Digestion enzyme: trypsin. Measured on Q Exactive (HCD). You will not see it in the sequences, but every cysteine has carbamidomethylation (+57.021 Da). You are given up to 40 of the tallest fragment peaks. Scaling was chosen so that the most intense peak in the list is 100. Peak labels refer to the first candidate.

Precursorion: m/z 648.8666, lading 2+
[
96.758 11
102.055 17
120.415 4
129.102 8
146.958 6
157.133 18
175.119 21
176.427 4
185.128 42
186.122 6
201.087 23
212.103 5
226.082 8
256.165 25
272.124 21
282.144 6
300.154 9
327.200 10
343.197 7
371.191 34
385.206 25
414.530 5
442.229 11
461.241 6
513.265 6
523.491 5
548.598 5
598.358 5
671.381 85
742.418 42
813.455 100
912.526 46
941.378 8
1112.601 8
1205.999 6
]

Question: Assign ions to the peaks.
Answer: 175.119 [y1], 461.241 [y4], 671.381 [y6], 742.418 [y7], 813.455 [y8], 912.526 [y9], 1112.601 [y11], 185.128 [b2], 256.165 [b3], 385.206 [b4], 157.133 [a2], 201.087 [internal-AE], 272.124 [internal-AAE], 282.144 [internal-AEV-H2O], 300.154 [internal-AEV], 371.191 [internal-AAEV], 102.055 [imm(E)]

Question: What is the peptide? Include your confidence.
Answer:
1) IAAEVAAPISQAR (confidence 0.99)

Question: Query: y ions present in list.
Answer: y1, y4, y6, y7, y8, y9 and y11.

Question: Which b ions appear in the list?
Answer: b2, b3 and b4.

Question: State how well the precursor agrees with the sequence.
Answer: Taking 648.8672 as the calculated m/z, the error equals -0.8 ppm.

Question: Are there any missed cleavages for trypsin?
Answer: No, none.